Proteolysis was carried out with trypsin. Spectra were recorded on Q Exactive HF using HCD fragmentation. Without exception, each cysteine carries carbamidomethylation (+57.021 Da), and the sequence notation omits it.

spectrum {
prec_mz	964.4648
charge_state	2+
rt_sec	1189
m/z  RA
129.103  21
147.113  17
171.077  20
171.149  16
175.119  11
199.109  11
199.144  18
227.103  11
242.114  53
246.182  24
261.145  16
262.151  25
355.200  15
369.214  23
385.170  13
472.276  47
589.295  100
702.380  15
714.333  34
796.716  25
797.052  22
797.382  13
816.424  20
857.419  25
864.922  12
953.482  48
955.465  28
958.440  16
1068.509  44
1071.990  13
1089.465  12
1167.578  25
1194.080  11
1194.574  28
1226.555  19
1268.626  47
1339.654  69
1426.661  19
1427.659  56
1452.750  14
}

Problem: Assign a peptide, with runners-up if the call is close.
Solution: VDCTLATVDHNIPTESR
Certainty: confident, 99%

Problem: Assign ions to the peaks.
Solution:
| m/z | ion |
|---|---|
| 175.12 | y1 |
| 199.11 | internal-PT |
| 262.15 | y2 |
| 589.30 | y5 |
| 702.38 | y6 |
| 816.42 | y7 |
| 857.42 | y15^2+ |
| 953.48 | y8 |
| 955.47 | precursor-H2O^2+ |
| 1068.51 | y9 |
| 1167.58 | y10 |
| 1226.56 | b11 |
| 1268.63 | y11 |
| 1452.75 | y13 |

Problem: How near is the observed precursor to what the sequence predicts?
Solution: Against the calculated m/z of 964.4625, the error is +2.3 ppm.

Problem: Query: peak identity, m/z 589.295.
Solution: At m/z 589.295: y5, corresponding to the last 5 residues (PTESR), charge 1+.

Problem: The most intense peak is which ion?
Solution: The peak at m/z 589.295 is the ion y5, which here means the last 5 residues (PTESR), charge 1+.

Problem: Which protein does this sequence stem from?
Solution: 3-isopropylmalate dehydratase (LEU1, P07264), residues 61 to 77.